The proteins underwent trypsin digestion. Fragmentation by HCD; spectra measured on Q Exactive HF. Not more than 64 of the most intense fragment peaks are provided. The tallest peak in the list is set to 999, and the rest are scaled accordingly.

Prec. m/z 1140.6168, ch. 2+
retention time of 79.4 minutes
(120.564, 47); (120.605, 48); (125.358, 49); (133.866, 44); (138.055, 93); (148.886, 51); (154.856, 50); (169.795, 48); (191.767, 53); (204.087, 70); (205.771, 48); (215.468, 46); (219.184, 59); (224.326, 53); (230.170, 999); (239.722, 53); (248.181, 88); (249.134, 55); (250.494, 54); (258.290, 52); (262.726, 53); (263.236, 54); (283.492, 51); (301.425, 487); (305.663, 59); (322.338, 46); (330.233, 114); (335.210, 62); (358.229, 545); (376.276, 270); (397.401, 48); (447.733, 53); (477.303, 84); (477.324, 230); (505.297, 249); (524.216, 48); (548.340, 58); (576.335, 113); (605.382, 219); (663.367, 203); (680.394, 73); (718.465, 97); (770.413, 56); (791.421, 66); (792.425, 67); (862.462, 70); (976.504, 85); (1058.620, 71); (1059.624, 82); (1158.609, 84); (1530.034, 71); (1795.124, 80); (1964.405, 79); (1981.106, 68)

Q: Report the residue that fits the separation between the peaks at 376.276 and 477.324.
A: Between the peaks lies a gap of 101.048, matching threonine (T), for which the residue mass is 101.048.

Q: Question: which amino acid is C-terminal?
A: It is lysine (K).

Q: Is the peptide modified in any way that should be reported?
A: Yes, the peptide bears a TMT 6/10/11-plex tag on the N-terminus, oxidation on M8 and a TMT 6/10/11-plex tag on K16.

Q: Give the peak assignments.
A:
m/z 376.276: y1
m/z 477.324: y2
m/z 605.382: y3
m/z 718.465: y4
m/z 1058.620: y7
m/z 358.229: b1
m/z 505.297: b2
m/z 576.335: b3
m/z 663.367: b4
m/z 791.421: b5
m/z 862.462: b6
m/z 976.504: b7
m/z 1158.609: b9-CH4SO
m/z 330.233: a1
m/z 477.303: a2
m/z 548.340: a3
m/z 230.170: cleaved tag
m/z 792.425: b5 13C
m/z 1059.624: y7 13C

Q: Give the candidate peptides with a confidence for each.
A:
1) [TMT6plex]-QFASQANM[Oxidation]VGPWIQTK[TMT6plex] 0.99